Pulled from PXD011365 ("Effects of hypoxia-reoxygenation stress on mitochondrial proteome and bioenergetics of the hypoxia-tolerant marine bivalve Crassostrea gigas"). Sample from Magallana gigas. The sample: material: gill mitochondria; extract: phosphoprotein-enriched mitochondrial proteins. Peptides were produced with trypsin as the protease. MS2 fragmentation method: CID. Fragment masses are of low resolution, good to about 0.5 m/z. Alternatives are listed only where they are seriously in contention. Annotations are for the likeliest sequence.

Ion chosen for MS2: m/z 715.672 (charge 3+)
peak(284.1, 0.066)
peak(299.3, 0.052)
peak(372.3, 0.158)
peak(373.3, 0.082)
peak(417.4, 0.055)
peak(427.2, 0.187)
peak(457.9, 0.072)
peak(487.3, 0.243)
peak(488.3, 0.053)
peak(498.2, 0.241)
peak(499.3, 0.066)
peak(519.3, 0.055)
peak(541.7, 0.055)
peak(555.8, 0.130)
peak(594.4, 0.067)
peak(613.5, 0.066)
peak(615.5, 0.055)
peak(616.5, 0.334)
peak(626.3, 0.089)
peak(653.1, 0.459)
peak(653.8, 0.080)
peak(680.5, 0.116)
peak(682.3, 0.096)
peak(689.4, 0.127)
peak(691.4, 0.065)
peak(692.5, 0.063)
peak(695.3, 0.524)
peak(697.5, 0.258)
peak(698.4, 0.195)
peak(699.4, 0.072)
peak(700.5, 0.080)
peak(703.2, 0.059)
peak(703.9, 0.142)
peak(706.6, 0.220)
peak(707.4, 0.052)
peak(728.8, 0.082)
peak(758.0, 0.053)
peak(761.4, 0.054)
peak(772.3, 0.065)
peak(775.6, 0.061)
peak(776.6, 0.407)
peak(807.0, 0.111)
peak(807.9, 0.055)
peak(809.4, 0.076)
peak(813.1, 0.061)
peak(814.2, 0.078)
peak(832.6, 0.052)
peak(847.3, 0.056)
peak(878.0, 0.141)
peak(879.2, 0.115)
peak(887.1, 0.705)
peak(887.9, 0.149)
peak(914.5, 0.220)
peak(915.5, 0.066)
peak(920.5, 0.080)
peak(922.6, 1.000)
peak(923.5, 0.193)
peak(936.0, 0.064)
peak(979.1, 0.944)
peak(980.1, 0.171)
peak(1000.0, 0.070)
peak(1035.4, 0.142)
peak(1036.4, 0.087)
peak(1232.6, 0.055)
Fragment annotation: 519.3 [y4]; 920.5 [y7]; 1035.4 [y8]; 616.5 [y10 2+]; 680.5 [y11 2+]; 728.8 [y12 2+]; 807.0 [y13 2+]; 887.1 [y14 2+]; 922.6 [y15 2+]; 615.5 [y15 3+]; 979.1 [y16 2+]; 653.1 [y16 3+]; 682.3 [y17 3+]; 689.4 [b6]; 914.5 [b8]; 457.9 [b8 2+]; 555.8 [b10 2+]; 613.5 [b11 2+]; 700.5 [b12 2+]; 814.2 [b14 2+]; 1000.0 [b17 2+]; 284.1 [b3-H2O]; 691.4 [b12-H2O 2+]; 878.0 [b15 2+ or y14-H2O 2+]; 915.5 [b8 13C]; 1036.4 [y8 13C]
Interpretation: TSLAC[Carbamidomethyl]RPQPVDC[Propionamide]QVQDEK (prob. 85%)
Elemental formula: C87H145N27O32S2
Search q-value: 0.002
Organism: Magallana gigas
Measured neutral mass: 2143.994 Da